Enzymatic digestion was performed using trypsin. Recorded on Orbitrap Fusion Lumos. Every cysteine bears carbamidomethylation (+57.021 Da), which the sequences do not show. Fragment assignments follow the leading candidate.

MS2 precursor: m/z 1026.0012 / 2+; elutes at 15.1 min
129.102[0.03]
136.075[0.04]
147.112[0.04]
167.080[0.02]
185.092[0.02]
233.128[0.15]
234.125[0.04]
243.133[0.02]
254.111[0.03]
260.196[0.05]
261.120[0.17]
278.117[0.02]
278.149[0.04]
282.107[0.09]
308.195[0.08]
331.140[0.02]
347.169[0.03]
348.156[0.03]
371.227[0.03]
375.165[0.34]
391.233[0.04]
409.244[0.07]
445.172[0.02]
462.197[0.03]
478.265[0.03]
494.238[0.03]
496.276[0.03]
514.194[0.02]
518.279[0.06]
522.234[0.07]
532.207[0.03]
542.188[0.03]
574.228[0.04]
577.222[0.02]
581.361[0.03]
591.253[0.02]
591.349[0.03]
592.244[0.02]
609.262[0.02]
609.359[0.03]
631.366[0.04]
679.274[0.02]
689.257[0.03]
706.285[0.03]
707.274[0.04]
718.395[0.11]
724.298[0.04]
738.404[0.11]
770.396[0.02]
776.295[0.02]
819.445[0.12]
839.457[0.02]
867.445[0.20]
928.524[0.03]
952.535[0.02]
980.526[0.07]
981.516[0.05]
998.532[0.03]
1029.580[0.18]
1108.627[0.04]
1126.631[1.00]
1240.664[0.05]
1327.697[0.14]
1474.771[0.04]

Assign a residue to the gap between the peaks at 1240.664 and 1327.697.
The spacing comes out at 87.033. That corresponds to serine (S), residue mass 87.032.

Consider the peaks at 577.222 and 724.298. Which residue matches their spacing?
Difference 147.076, in line with phenylalanine (F) (residue mass 147.068).

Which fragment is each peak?
  147.112 y(1)
  260.196 y(2)
  518.279 y(4)
  631.366 y(5)
  718.395 y(6)
  819.445 y(7)
  1029.580 y(9)
  1126.631 y(10)
  1240.664 y(11)
  1327.697 y(12)
  1474.771 y(13)
  577.222 b(5)
  724.298 b(6)
  129.102 y(1)-H2O
  371.227 y(3)-H2O
  1108.627 y(10)-H2O
  867.445 y(15)-H2O^2
  282.107 b(3)-H2O
  445.172 b(4)-H2O
  706.285 b(6)-H2O
  167.080 int SP-H2O
  185.092 int SP
  233.128 int PY-CO
  243.133 int LE
  261.120 int PY
  308.195 int PPI
  348.156 int SPY
  375.165 int PYN
  409.244 int PPIT
  462.197 int SPYN
  496.276 int PPITS
  522.234 int PYNF
  609.262 int PYNFS
  609.359 int PPITSL
  136.075 imm. Y

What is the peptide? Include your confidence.
DSPYNFSNPPITSLEELK
Reliability: high
Next best: none

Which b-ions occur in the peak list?
b5 and b6.